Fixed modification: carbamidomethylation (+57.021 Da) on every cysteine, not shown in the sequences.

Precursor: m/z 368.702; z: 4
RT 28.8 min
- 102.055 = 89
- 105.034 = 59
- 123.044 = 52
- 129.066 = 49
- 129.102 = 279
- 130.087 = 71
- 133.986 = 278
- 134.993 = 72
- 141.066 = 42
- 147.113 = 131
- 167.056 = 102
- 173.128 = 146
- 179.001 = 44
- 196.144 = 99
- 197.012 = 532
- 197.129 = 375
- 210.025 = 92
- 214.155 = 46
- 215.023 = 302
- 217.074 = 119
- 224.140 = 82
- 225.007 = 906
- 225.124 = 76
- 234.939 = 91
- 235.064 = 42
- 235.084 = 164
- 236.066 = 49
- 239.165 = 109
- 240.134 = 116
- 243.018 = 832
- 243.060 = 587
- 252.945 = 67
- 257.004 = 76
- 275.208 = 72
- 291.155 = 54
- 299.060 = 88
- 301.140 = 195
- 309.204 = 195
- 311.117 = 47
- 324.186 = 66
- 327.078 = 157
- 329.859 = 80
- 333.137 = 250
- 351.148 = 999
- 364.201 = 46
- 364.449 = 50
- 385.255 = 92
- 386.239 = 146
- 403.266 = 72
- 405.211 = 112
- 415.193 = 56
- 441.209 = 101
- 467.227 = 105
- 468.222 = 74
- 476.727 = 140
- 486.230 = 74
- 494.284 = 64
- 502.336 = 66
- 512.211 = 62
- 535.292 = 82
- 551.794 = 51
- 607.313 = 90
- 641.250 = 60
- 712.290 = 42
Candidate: QLQDEREAVQKK
Reliability: fairly high
PTMs: none | Chemical formula: C61H106N20O22 | Calculated monoisotopic mass: 1470.7791 Da | Intensity explained: 20% | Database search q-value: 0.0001 | Measured neutral mass: 1470.779 Da | Order taken from the database: Q1-Q3, E5-A8
Peak annotations: imm. E 102.055; y1-H2O 129.102; y1-NH3 130.087; y1 147.113; a2 214.155; b2-H2O 224.140; b2-NH3 225.124; y2 275.208; y8+++ 329.859; parent-H2O++++ 364.201; parent-NH3++++ 364.449; y3-H2O 385.255; y3-NH3 386.239; y3 403.266; b7-H2O++ 441.209; b4-H2O 467.227; b8-H2O++ 476.727; y8++ 494.284; y4 502.336; y9++ 551.794; y10-NH3++ 607.313

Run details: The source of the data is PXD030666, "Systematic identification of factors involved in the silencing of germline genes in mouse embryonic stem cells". Biological source: Mus musculus. The sample: material: embryonic stem cells; genotype: Usp7 knockout; treatment: anti-USP7 immunoprecipitation; extract: USP7 immunoprecipitate. Protease used: trypsin. MS/MS acquired on Q Exactive Plus.